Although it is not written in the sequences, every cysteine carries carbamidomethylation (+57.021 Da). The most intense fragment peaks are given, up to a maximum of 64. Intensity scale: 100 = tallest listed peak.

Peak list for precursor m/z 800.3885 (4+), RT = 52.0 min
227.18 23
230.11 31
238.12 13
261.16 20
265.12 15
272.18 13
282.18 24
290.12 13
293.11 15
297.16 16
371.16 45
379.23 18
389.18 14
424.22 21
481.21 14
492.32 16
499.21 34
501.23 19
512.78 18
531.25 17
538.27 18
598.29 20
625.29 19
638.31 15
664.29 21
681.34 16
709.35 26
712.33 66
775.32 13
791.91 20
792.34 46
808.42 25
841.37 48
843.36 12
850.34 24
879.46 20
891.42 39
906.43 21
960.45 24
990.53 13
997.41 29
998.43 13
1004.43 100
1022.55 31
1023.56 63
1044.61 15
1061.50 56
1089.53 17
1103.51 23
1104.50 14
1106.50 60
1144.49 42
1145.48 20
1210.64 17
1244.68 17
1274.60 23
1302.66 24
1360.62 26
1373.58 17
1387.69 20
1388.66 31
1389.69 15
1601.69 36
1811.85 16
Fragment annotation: 261.16 = y2, 424.22 = y3, 538.27 = y4, 625.29 = y5, 712.33 = y6, 841.37 = y7, 1004.43 = y8, 1103.51 = y9, 1601.69 = y14, 1811.85 = y16, 906.43 = y16++, 501.23 = b4, 664.29 = b5, 792.34 = b6, 891.42 = b7, 1106.50 = b9, 1274.60 = b11, 1387.69 = b12, 775.32 = b6-NH3, 960.45 = b8-H2O, 481.21 = b8-NH3++, 1089.53 = b20-NH3++, 265.12 = internal-YE-CO, 282.18 = internal-PAI, 293.11 = internal-YE, 297.16 = internal-QPA, 371.16 = internal-PSAD, 379.23 = internal-PAIP, 492.32 = internal-PAIPL, 499.21 = internal-PSADQ
Possible peptides: {"KEENYQVSQPAIPLPSADQVYESSNYNK": "99%"}
Chemical formula: C140H212N36O50
Theoretical neutral mass: 3197.5153 Da
Precursor error: +3.0 ppm
Measured neutral mass: 3197.525 Da

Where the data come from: Protease for the digest: trypsin. These are HCD spectra.